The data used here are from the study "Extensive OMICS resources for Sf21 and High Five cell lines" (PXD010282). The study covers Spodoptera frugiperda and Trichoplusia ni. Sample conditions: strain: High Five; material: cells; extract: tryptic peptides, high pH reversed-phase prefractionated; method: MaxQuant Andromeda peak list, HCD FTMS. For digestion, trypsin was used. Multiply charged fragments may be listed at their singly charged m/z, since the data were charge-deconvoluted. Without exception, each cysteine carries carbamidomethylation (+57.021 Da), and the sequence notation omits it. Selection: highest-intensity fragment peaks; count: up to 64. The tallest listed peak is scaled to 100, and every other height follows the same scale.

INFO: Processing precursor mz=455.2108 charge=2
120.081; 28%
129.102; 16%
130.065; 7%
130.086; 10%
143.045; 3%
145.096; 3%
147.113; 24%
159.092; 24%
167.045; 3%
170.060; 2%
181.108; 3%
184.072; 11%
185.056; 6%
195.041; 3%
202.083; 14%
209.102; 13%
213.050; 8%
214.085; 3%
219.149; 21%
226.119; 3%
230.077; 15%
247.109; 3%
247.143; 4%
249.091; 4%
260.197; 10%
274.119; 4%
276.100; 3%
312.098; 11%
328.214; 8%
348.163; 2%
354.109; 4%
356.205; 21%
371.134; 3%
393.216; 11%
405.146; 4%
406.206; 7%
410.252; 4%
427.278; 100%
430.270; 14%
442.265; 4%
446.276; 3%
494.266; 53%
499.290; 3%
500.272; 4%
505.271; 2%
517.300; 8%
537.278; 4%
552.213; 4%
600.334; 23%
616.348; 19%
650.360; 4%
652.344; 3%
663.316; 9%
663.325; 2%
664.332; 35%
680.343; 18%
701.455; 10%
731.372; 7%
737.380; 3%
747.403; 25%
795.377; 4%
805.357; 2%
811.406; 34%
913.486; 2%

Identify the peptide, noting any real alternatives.
NDWTM[Oxidation]VK, near certain

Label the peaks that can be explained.
129.102 is y1-H2O, 130.086 is y1-NH3, 147.113 is y1, 159.092 is immonium W, 202.083 is a2, 213.050 is b2-NH3, 230.077 is b2, 393.216 is y3, 430.270 is y4-CH4SO, 494.266 is y4, 616.348 is y5-CH4SO, 663.316 is y5-NH3, 680.343 is y5, 731.372 is y6-CH4SO, 795.377 is y6